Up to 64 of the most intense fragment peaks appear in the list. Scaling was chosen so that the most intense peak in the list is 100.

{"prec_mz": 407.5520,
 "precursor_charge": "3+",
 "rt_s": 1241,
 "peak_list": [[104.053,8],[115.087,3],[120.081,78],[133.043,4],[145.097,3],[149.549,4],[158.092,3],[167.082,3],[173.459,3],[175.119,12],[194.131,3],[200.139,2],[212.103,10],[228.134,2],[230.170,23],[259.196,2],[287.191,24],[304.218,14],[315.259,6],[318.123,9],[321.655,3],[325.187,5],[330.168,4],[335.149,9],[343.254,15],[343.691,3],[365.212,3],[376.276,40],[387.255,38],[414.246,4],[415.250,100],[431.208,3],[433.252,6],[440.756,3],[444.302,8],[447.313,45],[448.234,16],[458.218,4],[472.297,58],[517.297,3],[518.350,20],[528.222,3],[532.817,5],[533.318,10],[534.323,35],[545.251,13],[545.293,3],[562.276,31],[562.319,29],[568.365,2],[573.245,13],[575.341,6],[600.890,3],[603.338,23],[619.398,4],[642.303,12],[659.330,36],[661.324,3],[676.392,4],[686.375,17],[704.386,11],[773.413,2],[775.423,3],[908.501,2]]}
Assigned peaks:
y1+ +R 175.119
y2+ +C[Carbamidomethyl] 335.149
y3+ +L 448.234
y4+ +N 562.276
y5+ +P 659.330
y5++ 330.168
b1+ +[TMT6plex]-G 287.191
b2+ +Q 415.250
b3+ +F 562.319
b5+ +PN 773.413
y1-NH3+ 158.092
y2-NH3+ 318.123
y3-NH3+ 431.208
y4-NH3+ 545.251
y5-NH3+ 642.303
y5-NH3++ 321.655
b3-NH3+ 545.293
a1+ 259.196
a2+ 387.255
a3+ 534.323
internal NL-CO 200.139
internal PN 212.103
internal NL 228.134
internal PNL 325.187
immonium F 120.081
immonium C(cam) 133.043
intact tag 230.170
Sequence: [TMT6plex]-GQFPNLC[Carbamidomethyl]R - very strong, 99%
Elemental formula: C50[13C]4H86N15[15N]O14S
Monoisotopic mass: 1219.6335 Da
Mass error: +0.6 ppm
Intensity explained: 58%
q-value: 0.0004
From protein: Lactotransferrin (LTF, P02788)
Location: 183-190
Residues whose order the peaks leave open: none

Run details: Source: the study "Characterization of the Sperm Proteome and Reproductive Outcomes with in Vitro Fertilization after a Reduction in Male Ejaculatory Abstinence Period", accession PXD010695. The sample is from Homo sapiens. Sample details: material: sperm from semen; clinical group: normal. Digestion protease: trypsin. Fragmentation by HCD; spectra measured on Orbitrap Fusion.